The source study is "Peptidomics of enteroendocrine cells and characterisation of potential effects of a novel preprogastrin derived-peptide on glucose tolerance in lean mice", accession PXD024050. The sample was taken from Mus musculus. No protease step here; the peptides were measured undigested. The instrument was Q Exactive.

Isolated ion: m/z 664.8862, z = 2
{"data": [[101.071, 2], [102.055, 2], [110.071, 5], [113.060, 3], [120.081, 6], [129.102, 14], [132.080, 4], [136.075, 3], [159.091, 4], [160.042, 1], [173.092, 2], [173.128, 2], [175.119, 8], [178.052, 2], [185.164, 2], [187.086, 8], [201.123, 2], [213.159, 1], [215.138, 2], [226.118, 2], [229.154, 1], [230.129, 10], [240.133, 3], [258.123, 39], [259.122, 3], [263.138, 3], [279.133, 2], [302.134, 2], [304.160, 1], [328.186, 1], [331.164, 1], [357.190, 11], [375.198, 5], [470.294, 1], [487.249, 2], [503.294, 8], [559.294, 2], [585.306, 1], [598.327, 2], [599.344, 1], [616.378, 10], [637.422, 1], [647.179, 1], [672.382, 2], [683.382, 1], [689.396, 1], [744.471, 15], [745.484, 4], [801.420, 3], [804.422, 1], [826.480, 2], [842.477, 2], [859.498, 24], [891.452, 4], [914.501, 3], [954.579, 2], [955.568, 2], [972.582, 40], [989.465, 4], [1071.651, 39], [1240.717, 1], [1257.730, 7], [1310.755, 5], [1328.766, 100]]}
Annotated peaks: y1 +R = 175.119, y2 +E = 304.160, y3 +A = 375.198, y4 +K = 503.294, y5 +L = 616.378, y6 +K = 744.471, y7 +D = 859.498, y8 +L = 972.582, y9 +V = 1071.651, y10 +W = 1257.730, b2 +AW = 258.123, b3 +V = 357.190, b5 +LD = 585.306, b7 +KL = 826.480, b8 +K = 954.579, y7-NH3 = 842.477, a2 = 230.129, prec = 1328.766, int VL-CO = 185.164, int VL = 213.159, int VLD = 328.186, int LDKL = 470.294, immonium E = 102.055, immonium W = 159.091
Best candidate: AWVLDKLKAER, 99%
Mods: none | Chemical formula: C61H101N17O16 | Calculated monoisotopic mass: 1327.7612 Da | Precursor error: -2.5 ppm | Share of listed intensity explained: 75% | Cleavages seen: 10 of 10 | Precursor neutral mass: 1327.758 Da | Residues the ladder does not order: none